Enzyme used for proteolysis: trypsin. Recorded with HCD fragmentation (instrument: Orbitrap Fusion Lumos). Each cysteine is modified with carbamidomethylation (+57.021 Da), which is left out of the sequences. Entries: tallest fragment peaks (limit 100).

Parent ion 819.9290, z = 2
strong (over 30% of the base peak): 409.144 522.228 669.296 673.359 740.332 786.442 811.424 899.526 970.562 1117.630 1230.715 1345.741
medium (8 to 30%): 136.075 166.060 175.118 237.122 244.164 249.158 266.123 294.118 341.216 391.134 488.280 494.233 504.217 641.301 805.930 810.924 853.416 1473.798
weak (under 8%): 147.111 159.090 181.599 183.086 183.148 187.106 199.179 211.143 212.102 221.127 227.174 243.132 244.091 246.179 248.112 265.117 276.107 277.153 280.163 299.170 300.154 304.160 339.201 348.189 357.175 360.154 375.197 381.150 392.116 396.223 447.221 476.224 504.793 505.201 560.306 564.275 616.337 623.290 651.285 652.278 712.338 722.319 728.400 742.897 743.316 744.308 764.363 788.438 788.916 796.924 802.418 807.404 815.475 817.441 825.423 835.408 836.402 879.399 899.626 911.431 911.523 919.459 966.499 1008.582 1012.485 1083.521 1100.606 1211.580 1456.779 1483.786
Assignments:
  175.118 y1
  304.160 y2
  375.197 y3
  488.280 y4
  616.337 y5
  673.359 y6
  786.442 y7
  899.526 y8
  970.562 y9
  1117.630 y10
  1230.715 y11
  1345.741 y12
  1473.798 y13
  166.060 b1
  294.118 b2
  409.144 b3
  522.228 b4
  669.296 b5
  740.332 b6
  853.416 b7
  966.499 b8
  1100.606 y10-NH3
  1456.779 y13-NH3
  728.400 y13-H2O++
  276.107 b2-H2O
  391.134 b3-H2O
  392.116 b3-NH3
  504.217 b4-H2O
  505.201 b4-NH3
  651.285 b5-H2O
  722.319 b6-H2O
  835.408 b7-H2O
  266.123 a2
  381.150 a3
  494.233 a4
  641.301 a5
  712.338 a6
  825.423 a7
  810.924 prec-H2O++
  199.179 internal-IL-CO
  227.174 internal-IL
  244.091 internal-QD
  299.170 internal-LGQ
  357.175 internal-QDL
  447.221 internal-DLFA
  811.424 prec-H2O++ iso1
Plausible peptides: {"(fo)-HQDLFAILGQLAER": "90%"}
PTMs: formylation on the N-terminus | Monoisotopic mass: 1637.8526 Da | Precursor mass error: -5.6 ppm | Matched intensity: 83% | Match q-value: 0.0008